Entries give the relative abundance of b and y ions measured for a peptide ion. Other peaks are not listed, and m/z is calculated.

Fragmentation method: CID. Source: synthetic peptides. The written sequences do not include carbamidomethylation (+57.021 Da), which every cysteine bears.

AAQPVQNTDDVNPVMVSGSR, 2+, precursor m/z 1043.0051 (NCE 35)
319.172 / 8 (y3+)
368.193 / 5 (b4+)
406.204 / 76 (y4+)
467.261 / 19 (b5+)
505.273 / 132 (y5+)
523.277 / 4 (y10++)
595.320 / 36 (b6+)
636.313 / 150 (y6+)
688.827 / 26 (y13++)
735.382 / 33 (y7+)
809.878 / 95 (y15++)
810.410 / 95 (b8+)
832.435 / 378 (y8+)
859.412 / 18 (y16++)
907.939 / 999 (y17++)
925.437 / 74 (b9+)
946.477 / 335 (y9+)
971.968 / 243 (y18++)
1007.487 / 36 (y19++)
1139.533 / 135 (b11+)
1160.573 / 103 (y11+)
1253.576 / 141 (b12+)
1275.600 / 102 (y12+)
1350.628 / 16 (b13+)
1376.647 / 78 (y13+)
1449.697 / 77 (b14+)
1490.690 / 127 (y14+)
1580.737 / 119 (b15+)
1618.749 / 75 (y15+)
1679.806 / 109 (b16+)
1814.870 / 76 (y17+)
1910.891 / 13 (b19+)

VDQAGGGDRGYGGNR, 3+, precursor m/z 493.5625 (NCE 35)
173.595 / 1 (y3++)
175.119 / 2 (y1+)
202.106 / 3 (y4++)
215.103 / 73 (b2+)
283.638 / 1 (y5++)
289.162 / 1 (y2+)
312.148 / 4 (y6++)
343.161 / 104 (b3+)
346.183 / 7 (y3+)
390.199 / 21 (y7++)
403.205 / 41 (y4+)
414.198 / 120 (b4+)
428.699 / 13 (b9++)
447.712 / 24 (y8++)
457.210 / 13 (b10++)
471.220 / 35 (b5+)
476.223 / 56 (y9++)
504.734 / 112 (y10++)
528.241 / 7 (b6+)
533.245 / 999 (y11++)
538.741 / 26 (b11++)
566.268 / 7 (y5+)
567.252 / 12 (b12++)
568.763 / 375 (y12++)
585.263 / 4 (b7+)
595.763 / 4 (b13++)
623.290 / 20 (y6+)
632.792 / 546 (y13++)
652.784 / 2 (b14++)
690.306 / 148 (y14++)
700.290 / 5 (b8+)
779.391 / 1 (y7+)
856.391 / 1 (b9+)
913.412 / 1 (b10+)
1133.497 / 1 (b12+)

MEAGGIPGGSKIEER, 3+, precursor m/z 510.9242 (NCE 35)
175.119 / 6 (y1+)
217.106 / 2 (y3++)
261.090 / 124 (b2+)
273.648 / 5 (y4++)
304.162 / 3 (y2+)
332.127 / 35 (b3+)
381.211 / 3 (y6++)
389.149 / 9 (b4+)
433.204 / 7 (y3+)
438.233 / 5 (y8++)
446.170 / 8 (b5+)
486.759 / 91 (y9++)
493.242 / 38 (b11++)
543.301 / 12 (y10++)
546.288 / 4 (y4+)
549.784 / 3 (b12++)
559.254 / 13 (b6+)
571.812 / 29 (y11++)
600.323 / 105 (y12++)
614.306 / 2 (b13++)
635.841 / 999 (y13++)
656.307 / 3 (b7+)
674.383 / 75 (y5+)
678.827 / 9 (b14++)
700.362 / 179 (y14++)
713.329 / 1 (b8+)
761.415 / 2 (y6+)
770.350 / 1 (b9+)
818.437 / 1 (y7+)
857.382 / 2 (b10+)
875.458 / 6 (y8+)
972.511 / 8 (y9+)
1098.561 / 1 (b12+)

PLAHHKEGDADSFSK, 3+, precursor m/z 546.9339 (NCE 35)
210.124 / 2 (b4++)
211.144 / 88 (b2+)
234.145 / 38 (y2+)
278.653 / 6 (b5++)
282.181 / 46 (b3+)
327.658 / 4 (y6++)
342.701 / 151 (b6++)
381.213 / 15 (y3+)
385.172 / 3 (y7++)
407.222 / 104 (b7++)
419.240 / 63 (b4+)
435.733 / 29 (b8++)
468.245 / 237 (y4+)
478.204 / 4 (y9++)
493.246 / 117 (b9++)
528.765 / 73 (b10++)
542.251 / 20 (y10++)
556.299 / 83 (b5+)
583.272 / 39 (y5+)
586.278 / 312 (b11++)
610.781 / 266 (y11++)
629.794 / 30 (b12++)
654.309 / 153 (y6+)
679.310 / 270 (y12++)
684.394 / 47 (b6+)
703.328 / 120 (b13++)
714.829 / 999 (y13++)
746.844 / 196 (b14++)
769.336 / 20 (y7+)
771.371 / 318 (y14++)
813.437 / 4 (b7+)
826.358 / 153 (y8+)
870.458 / 1 (b8+)
955.400 / 173 (y9+)
985.485 / 4 (b9+)
1056.522 / 1 (b10+)
1083.495 / 26 (y10+)
1171.549 / 2 (b11+)
1220.554 / 28 (y11+)

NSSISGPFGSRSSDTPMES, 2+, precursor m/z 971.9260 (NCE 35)
366.133 / 46 (y3+)
402.198 / 26 (b4+)
463.186 / 367 (y4+)
489.230 / 111 (b5+)
505.216 / 41 (y9++)
546.252 / 50 (b6+)
564.233 / 177 (y5+)
577.243 / 30 (y11++)
589.283 / 306 (b12++)
632.799 / 40 (b13++)
643.305 / 69 (b7+)
650.777 / 72 (y12++)
679.260 / 32 (y6+)
690.313 / 45 (b14++)
699.304 / 82 (y13++)
727.814 / 47 (y14++)
766.292 / 99 (y7+)
771.330 / 57 (y15++)
789.363 / 112 (b16++)
790.373 / 43 (b8+)
827.872 / 91 (y16++)
853.324 / 365 (y8+)
854.883 / 315 (b17++)
871.388 / 291 (y17++)
919.405 / 999 (b18++)
934.427 / 44 (b10+)
1009.425 / 50 (y9+)
1090.528 / 87 (b11+)
1096.458 / 108 (y10+)
1153.479 / 184 (y11+)
1177.560 / 66 (b12+)
1264.592 / 69 (b13+)
1379.619 / 162 (b14+)
1397.600 / 167 (y13+)
1454.622 / 126 (y14+)
1480.666 / 637 (b15+)
1541.654 / 191 (y15+)
1577.719 / 10 (b16+)
1654.738 / 36 (y16+)
1708.760 / 17 (b17+)